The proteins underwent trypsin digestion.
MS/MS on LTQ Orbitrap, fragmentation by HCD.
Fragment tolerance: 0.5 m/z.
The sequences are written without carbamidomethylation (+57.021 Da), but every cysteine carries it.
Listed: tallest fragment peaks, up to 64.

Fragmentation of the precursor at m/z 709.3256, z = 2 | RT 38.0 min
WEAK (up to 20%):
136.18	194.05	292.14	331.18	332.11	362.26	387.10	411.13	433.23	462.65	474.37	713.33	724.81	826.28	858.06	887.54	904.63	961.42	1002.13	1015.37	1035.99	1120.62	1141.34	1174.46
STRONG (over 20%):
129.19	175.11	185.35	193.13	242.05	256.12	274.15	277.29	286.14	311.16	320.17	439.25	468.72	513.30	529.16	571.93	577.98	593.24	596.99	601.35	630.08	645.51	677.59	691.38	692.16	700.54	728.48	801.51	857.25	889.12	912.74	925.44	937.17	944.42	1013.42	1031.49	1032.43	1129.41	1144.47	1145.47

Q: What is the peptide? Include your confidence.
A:
#1 SSVLSSEYSSTDR (confidence 99%)

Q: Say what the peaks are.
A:
136.18 Y immonium
175.11 y_1 or b_2
256.12 b_3-H2O
274.15 b_3
387.10 b_4
474.37 b_5
700.54 parent-H2O++
728.48 y_6
857.25 y_7
858.06 y_7 isotope
944.42 y_8
1013.42 y_9-H2O
1031.49 y_9
1032.43 y_9 isotope
1144.47 y_10
1145.47 y_10 isotope

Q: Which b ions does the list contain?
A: b3, b4 and b5.

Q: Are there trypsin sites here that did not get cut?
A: Zero.

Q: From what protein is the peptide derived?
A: Endosome/lysosome-associated apoptosis and autophagy regulator 1 (elapor1, A0A2R8Q613), residues 416 to 428.

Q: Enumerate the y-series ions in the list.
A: y6, y7, y8, y9 and y10.